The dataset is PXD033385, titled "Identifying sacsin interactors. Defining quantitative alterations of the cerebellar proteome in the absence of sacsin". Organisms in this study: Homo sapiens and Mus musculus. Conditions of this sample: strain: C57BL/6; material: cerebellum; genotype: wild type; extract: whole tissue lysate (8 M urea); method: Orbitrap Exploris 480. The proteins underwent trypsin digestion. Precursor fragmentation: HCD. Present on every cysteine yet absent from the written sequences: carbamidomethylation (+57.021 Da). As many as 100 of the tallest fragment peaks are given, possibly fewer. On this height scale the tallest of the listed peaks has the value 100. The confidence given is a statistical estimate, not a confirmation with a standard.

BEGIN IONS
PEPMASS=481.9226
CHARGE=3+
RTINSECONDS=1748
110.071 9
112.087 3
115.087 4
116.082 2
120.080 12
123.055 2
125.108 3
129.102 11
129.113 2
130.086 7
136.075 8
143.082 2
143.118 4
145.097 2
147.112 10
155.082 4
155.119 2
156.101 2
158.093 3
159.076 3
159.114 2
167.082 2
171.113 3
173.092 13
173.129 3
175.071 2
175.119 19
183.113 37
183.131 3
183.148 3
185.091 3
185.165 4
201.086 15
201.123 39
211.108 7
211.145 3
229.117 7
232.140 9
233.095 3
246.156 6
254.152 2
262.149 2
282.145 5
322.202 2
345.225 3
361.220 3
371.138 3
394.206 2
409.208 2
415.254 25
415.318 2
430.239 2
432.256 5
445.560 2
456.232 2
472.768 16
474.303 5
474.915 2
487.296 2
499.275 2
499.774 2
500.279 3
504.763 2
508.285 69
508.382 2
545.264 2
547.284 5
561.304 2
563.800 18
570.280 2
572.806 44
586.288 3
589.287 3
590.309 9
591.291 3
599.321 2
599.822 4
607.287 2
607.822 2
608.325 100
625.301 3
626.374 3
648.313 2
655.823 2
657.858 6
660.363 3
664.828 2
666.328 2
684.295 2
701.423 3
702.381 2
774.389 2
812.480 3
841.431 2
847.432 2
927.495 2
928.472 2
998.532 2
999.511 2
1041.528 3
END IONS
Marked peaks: imm R-NH3 112.087, imm R 129.113, int. VA-CO 143.118, y1-NH3 158.093, int. VA 171.113, int. AE-CO 173.092, y1 175.119, int. AE 201.086, a2 201.123, b2-H2O 211.108, b2 229.117, b3-H2O 282.145, y5^2 322.202, y7^2 415.254, y8^2 472.768, y4 487.296, y9-H2O^2 499.275, y9-NH3^2 499.774, y9-NH3^2+i 500.279, y9^2 508.285, y10-H2O^2 563.800, y10^2 572.806, y11-H2O^2 599.321, y11^2 608.325, y5-NH3 626.374, y12^2 657.858, y7-NH3 812.480, y8-NH3 927.495, y9-NH3 998.532
Assignment: EVAEADSVRQALR
How sure: confident, 99%
PTMs: none
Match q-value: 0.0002
Measured neutral mass: 1442.746 Da
Residues whose order the peaks leave open: S7-V8, Q10-L12